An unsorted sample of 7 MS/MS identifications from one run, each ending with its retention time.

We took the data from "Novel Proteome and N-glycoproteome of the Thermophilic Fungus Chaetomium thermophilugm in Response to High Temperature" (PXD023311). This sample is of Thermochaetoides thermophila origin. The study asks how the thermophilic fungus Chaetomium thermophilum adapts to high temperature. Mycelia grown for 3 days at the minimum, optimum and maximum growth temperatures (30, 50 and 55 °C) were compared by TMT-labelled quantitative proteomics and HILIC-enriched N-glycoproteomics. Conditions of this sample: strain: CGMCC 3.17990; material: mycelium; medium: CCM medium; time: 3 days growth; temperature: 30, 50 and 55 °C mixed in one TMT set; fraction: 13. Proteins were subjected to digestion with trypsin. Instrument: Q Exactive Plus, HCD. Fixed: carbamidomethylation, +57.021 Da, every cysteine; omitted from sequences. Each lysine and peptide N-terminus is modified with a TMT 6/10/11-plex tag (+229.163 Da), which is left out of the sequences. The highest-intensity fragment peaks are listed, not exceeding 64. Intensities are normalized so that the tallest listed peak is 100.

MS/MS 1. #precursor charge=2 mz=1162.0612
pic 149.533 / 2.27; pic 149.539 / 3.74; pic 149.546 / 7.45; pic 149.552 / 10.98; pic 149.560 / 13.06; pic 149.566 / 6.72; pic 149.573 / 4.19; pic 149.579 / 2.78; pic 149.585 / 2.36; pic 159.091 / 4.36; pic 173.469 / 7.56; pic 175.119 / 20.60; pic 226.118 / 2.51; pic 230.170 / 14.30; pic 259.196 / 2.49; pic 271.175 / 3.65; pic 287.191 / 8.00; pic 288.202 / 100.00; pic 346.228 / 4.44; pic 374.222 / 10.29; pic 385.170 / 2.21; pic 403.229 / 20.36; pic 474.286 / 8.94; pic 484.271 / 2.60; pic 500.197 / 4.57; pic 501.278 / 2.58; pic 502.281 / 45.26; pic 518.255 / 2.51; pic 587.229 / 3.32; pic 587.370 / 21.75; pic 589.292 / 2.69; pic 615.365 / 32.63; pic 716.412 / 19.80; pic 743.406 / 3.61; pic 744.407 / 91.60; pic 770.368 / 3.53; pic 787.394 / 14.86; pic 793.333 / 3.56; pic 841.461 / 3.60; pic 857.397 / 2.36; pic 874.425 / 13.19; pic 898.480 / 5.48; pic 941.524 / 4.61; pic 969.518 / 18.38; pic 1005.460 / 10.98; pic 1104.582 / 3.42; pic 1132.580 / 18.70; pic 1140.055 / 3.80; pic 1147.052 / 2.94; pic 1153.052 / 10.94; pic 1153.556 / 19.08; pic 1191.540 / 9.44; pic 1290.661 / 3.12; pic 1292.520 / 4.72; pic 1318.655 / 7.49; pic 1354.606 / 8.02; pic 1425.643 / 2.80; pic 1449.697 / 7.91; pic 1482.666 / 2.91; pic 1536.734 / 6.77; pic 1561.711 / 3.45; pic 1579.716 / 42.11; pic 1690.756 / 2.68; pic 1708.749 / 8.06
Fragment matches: y_2 at 288.202, b_5 at 744.407, b_3 at 502.281, y_14 at 1579.716, b_4 at 615.365, a_4 at 587.370, y_1 at 175.119, y_3 at 403.229, a_5 at 716.412, prec-NH3++ at 1153.556, b_9 at 1132.580, b_8 at 969.518, y_7 at 787.394, intact tag at 230.170, y_8 at 874.425, y_9 at 1005.460, prec-H2O++ at 1153.052, b_2 at 374.222, y_10 at 1191.540, a_3 at 474.286, y_15 at 1708.749, y_11 at 1354.606, b_1 at 287.191, b_11 at 1449.697, b_10 at 1318.655, b_12 at 1536.734, b_7 at 898.480, a_8 at 941.524, int PTADD at 500.197, a_2 at 346.228, immonium W at 159.091, y_2-NH3 at 271.175, b_6 at 841.461, y_7-NH3 at 770.368, y_14-H2O at 1561.711, a_9 at 1104.582, a_10 at 1290.661, y_13 at 1482.666, y_12 at 1425.643, y_5 at 589.292, y_15-H2O at 1690.756, b_3-H2O at 484.271, int PGA at 226.118, y_4 at 518.255, a_1 at 259.196, y_8-NH3 at 857.397, int PTAD at 385.170
Shortlist:
* GSQIEPGAYWMSPTADDIR: 99%
tR = 27.1 min

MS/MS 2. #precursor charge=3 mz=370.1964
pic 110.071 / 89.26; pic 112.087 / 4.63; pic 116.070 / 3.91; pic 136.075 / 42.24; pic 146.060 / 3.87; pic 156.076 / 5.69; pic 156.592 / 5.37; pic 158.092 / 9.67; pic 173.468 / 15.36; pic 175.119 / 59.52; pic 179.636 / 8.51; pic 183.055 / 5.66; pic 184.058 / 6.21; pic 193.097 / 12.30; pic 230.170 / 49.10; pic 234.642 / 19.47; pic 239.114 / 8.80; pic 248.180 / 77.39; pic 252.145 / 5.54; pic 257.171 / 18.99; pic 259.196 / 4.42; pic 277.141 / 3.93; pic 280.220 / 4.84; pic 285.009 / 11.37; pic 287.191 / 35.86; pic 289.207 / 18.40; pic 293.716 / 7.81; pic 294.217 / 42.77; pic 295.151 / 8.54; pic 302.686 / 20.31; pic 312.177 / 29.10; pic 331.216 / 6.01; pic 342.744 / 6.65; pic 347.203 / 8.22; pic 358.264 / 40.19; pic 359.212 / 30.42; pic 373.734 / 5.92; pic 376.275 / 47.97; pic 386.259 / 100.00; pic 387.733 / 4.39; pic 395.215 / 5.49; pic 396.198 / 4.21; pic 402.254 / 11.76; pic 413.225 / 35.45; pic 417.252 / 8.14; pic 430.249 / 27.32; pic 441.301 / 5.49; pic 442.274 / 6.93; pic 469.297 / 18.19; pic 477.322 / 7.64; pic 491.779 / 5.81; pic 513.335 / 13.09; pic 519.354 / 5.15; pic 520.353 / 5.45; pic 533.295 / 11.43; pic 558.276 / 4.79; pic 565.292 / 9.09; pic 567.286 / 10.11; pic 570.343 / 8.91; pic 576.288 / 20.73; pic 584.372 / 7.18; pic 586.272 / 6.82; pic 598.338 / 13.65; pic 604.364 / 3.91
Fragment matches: b_2 at 386.259, immonium H at 110.071, y_1 at 175.119, intact tag at 230.170, immonium Y at 136.075, a_2 at 358.264, b_1 at 287.191, y_3 at 413.225, y_2 at 312.177, y_4 at 576.288, b_3-CH4SO at 469.297, b_3 at 533.295, y_1-NH3 at 158.092, int TH at 239.114, y_2-NH3 at 295.151, y_3-H2O at 395.215, y_2++ at 156.592, y_4-H2O at 558.276, immonium R-NH3 at 112.087, a_1 at 259.196, y_3-NH3 at 396.198
Shortlist:
* GVM[+15.9949]YTHR: 99%
tR = 7.3 min

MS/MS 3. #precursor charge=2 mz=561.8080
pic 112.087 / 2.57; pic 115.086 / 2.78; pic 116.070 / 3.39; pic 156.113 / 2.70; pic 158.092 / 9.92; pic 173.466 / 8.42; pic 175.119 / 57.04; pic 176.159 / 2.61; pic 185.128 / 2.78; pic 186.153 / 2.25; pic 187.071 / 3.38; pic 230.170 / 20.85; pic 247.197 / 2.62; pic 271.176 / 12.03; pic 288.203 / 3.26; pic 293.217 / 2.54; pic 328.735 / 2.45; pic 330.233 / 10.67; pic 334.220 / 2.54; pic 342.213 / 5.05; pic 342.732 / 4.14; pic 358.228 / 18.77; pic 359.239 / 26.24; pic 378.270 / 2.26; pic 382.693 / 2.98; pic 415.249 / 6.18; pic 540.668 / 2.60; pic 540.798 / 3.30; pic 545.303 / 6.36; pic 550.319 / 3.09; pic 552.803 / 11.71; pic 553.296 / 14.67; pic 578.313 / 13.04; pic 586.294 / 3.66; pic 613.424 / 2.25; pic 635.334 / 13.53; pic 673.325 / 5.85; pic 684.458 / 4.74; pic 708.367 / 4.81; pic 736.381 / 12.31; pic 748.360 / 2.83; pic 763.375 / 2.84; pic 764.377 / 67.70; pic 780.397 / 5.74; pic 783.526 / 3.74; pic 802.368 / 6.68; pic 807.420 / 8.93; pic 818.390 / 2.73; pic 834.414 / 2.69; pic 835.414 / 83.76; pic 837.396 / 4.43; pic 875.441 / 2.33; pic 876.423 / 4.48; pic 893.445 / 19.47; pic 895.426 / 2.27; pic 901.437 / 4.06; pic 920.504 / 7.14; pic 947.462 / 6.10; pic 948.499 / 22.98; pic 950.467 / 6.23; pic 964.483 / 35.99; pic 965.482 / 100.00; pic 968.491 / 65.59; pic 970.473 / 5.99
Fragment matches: b_6 at 835.414, b_5 at 764.377, y_1 at 175.119, y_3 at 359.239, b_7 at 948.499, intact tag at 230.170, b_1 at 358.228, prec-NH3++ at 553.296, b_4 at 635.334, b_3 at 578.313, a_5 at 736.381, y_2-NH3 at 271.176, prec-H2O++ at 552.803, a_1 at 330.233, y_1-NH3 at 158.092, a_6 at 807.420, a_7 at 920.504, y_5 at 545.303, b_2 at 415.249, y_3-NH3 at 342.213, y_6 at 708.367, int GE at 187.071, y_2 at 288.203, a_3 at 550.319, y_7-NH3 at 748.360, int AI at 185.128, b_6-NH3 at 818.390, immonium R-NH3 at 112.087
Shortlist:
* QGYGEAIR: 99%
tR = 11.7 min

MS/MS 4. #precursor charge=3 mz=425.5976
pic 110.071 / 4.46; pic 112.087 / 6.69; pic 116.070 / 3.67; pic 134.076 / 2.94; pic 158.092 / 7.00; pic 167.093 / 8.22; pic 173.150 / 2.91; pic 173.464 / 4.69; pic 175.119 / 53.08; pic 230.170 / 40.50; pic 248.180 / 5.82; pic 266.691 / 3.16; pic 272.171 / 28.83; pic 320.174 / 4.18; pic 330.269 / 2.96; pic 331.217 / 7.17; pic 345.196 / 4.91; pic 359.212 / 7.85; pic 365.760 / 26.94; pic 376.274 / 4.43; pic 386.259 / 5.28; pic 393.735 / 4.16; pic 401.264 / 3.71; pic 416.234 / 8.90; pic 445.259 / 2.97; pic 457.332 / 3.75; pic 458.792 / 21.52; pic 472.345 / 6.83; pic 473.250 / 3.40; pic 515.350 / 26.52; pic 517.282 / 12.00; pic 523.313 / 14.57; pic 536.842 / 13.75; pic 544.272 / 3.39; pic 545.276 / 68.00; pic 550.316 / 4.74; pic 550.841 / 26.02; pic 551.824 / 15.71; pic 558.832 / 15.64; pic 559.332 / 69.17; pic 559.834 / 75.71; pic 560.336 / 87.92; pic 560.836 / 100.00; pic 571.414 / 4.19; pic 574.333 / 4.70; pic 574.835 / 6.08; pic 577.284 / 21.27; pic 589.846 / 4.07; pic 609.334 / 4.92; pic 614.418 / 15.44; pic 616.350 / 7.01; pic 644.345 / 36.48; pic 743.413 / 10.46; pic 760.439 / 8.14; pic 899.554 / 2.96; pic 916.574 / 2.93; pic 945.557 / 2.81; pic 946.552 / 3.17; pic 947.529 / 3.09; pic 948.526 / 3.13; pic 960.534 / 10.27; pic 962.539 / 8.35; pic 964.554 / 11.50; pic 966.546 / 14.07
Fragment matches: b_3 at 545.276, y_1 at 175.119, intact tag at 230.170, b_4 at 644.345, y_4++ at 365.760, y_2-NH3 at 515.350, b_6++ at 550.841, y_6++ at 458.792, y_3-NH3 at 614.418, a_3 at 517.282, b_5 at 743.413, b_2 at 416.234, b_1 at 359.212, a_1 at 331.217, a_4 at 616.350, y_1-NH3 at 158.092, immonium R-NH3 at 112.087, y_2++ at 266.691, y_6-NH3 at 899.554, y_6 at 916.574
Shortlist:
* EGEVVKR: 99%
tR = 8.4 min

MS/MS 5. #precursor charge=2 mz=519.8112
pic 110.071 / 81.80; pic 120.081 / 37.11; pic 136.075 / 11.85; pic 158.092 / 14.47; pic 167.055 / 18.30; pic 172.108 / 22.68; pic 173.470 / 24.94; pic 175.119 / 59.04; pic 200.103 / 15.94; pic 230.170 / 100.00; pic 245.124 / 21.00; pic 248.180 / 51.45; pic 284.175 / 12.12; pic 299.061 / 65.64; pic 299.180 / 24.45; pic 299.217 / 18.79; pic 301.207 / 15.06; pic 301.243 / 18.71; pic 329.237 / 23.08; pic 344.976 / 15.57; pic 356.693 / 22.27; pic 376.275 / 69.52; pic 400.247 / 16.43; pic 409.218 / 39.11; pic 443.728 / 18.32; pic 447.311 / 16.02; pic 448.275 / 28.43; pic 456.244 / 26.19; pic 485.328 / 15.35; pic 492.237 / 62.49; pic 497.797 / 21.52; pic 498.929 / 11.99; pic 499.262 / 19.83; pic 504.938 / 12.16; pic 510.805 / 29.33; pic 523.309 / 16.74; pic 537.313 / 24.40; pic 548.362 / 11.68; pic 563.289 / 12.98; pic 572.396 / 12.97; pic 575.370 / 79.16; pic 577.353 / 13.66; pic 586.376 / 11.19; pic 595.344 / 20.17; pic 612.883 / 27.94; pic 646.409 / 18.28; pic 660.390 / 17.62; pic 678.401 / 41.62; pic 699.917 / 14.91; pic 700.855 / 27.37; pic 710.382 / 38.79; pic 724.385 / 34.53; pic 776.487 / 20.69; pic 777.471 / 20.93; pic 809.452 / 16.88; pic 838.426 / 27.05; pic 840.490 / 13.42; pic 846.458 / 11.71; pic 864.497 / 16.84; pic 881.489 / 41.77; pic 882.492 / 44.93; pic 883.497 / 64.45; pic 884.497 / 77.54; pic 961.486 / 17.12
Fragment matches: intact tag at 230.170, y_1 at 175.119, b_4 at 678.401, y_6 at 710.382, immonium F at 120.081, prec-H2O++ at 510.805, b_1 at 329.237, y_2-NH3 at 245.124, b_5 at 777.471, a_1 at 301.243, b_4-H2O at 660.390, b_6 at 864.497, y_1-NH3 at 158.092, b_3 at 577.353
Shortlist:
* VFTTVSR: 98%
tR = 16.9 min

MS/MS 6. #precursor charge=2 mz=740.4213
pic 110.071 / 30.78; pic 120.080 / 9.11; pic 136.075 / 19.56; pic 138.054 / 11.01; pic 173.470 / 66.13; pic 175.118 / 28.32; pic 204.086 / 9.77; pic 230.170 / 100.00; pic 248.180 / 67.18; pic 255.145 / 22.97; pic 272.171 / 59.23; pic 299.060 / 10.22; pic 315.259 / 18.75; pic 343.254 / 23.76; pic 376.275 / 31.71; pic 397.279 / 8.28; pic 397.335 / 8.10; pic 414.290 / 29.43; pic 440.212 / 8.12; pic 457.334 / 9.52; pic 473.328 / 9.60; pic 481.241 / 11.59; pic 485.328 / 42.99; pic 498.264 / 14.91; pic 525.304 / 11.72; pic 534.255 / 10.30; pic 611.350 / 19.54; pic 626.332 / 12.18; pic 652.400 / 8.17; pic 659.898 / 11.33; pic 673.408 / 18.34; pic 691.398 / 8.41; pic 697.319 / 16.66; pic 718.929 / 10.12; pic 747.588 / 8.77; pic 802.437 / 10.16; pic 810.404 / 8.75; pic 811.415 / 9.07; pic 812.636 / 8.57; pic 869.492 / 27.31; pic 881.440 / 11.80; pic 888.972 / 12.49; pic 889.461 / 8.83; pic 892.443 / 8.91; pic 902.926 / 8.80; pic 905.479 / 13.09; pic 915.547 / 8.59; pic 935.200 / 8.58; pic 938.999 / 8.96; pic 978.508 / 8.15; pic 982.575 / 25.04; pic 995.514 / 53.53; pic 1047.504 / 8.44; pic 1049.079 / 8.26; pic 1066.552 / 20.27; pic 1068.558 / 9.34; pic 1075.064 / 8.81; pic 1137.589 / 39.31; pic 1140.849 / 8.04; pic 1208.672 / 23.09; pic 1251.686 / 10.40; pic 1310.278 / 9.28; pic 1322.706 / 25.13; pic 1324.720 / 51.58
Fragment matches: intact tag at 230.170, y_2 at 272.171, y_9 at 995.514, b_3 at 485.328, y_11 at 1137.589, b_2 at 414.290, y_1 at 175.118, b_7 at 869.492, b_8 at 982.575, b_1 at 343.254, b_10 at 1208.672, y_2-NH3 at 255.145, y_10 at 1066.552, y_5 at 611.350, a_1 at 315.259, y_4 at 498.264, y_8-NH3 at 881.440, y_4-NH3 at 481.241, a_3 at 457.334
Shortlist:
* LAAPGTEIPEPR: 99%
tR = 19.1 min

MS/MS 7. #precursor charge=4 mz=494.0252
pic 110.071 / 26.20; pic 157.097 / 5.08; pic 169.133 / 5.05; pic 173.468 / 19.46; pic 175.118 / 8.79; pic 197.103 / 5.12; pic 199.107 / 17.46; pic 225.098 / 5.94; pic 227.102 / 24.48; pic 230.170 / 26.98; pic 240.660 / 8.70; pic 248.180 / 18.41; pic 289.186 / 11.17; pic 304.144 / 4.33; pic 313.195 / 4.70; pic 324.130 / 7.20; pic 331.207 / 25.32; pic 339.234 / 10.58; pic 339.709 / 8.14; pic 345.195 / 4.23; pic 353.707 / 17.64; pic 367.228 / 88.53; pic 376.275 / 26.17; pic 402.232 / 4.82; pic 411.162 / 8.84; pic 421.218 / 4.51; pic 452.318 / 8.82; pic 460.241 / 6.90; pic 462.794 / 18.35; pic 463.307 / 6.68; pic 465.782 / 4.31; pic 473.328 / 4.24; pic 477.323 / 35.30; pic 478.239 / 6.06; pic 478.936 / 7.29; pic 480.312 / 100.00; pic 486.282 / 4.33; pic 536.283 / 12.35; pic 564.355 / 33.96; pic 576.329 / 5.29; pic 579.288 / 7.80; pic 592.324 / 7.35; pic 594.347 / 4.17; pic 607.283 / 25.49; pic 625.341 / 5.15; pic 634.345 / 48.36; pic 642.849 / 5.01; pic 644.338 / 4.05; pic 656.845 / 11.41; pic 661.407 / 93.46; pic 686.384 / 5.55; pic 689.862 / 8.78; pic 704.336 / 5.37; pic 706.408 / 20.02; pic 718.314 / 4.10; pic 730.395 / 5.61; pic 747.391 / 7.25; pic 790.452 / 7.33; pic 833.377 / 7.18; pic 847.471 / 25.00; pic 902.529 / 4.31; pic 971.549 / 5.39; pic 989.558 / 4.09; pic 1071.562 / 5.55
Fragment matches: b_2 at 480.312, y_4 at 661.407, b_1 at 367.228, y_10++ at 634.345, y_2 at 477.323, y_3 at 564.355, intact tag at 230.170, immonium H at 110.071, y_1 at 376.275, int PVSHGE at 607.283, y_4++ at 331.207, y_6 at 847.471, int PE at 227.102, b_4 at 706.408, b_4++ at 353.707, int PE-CO at 199.107, y_8++ at 536.283, b_10++ at 656.845, b_3++ at 289.186, a_1 at 339.234, int SHGE at 411.162, a_2 at 452.318, y_11-H2O++ at 689.862, b_2++ at 240.660, b_9++ at 592.324, y_5 at 790.452, y_12++ at 747.391, int HGE at 324.130, int PVSHG at 478.239, int SH at 225.098, y_8 at 1071.562, b_7-H2O at 971.549, y_10-H2O++ at 625.341, int SH-CO at 197.103, b_5++ at 402.232, int PVSH at 421.218, b_7-H2O++ at 486.282, b_6 at 902.529, b_7 at 989.558
Shortlist:
* HLPEPVSHGEPSTK: 99%
tR = 11.0 min